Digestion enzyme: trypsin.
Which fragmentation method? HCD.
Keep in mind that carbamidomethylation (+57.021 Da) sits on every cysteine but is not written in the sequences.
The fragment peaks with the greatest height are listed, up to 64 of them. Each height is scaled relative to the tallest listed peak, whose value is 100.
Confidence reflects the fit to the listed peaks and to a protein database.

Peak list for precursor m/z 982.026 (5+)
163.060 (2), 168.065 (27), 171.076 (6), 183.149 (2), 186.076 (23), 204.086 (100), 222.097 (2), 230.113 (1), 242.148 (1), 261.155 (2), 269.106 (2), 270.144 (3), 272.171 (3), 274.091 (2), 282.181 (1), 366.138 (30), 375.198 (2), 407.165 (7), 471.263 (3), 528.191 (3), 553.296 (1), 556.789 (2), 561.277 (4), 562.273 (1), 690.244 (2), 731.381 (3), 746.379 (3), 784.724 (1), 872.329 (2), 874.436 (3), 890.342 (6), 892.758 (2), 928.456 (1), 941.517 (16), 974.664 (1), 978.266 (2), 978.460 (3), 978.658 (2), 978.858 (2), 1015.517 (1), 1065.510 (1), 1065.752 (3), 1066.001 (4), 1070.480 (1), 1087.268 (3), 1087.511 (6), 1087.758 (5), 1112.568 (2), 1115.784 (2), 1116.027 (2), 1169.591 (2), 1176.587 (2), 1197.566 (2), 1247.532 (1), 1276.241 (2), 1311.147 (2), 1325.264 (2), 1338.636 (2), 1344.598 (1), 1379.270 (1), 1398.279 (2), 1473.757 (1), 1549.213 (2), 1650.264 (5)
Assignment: MHYDQSQPPYYN[+1809.6661]VTAM[+15.9949]NVPIAVWNGGK, probability 90%
Chemical formula: C209H317N41O90S2; Monoisotopic mass: 4905.0930 Da; Explained intensity: 69%; Precursor neutral mass: 4905.094 Da; Residues whose order the peaks leave open: M1-H2, Y3-Q7, P8-V13, T14-V18, P19-I20, A21-V22, G25-K27
Interpreted peaks: 261.155 -> y3, 375.198 -> y4, 561.277 -> y5, 731.381 -> y7, 941.517 -> y9, 471.263 -> y9 2+, 1473.757 -> y14, 269.106 -> b2, 890.342 -> b7, 872.329 -> b7-H2O, 168.065 -> ox HexNAc-2H2O, 186.076 -> ox HexNAc-H2O, 204.086 -> ox HexNAc, 366.138 -> ox HexHexNAc, 528.191 -> ox Hex2HexNAc, 1276.241 -> Y4 3+, 1650.264 -> Y1 2+, 282.181 -> internal-PIA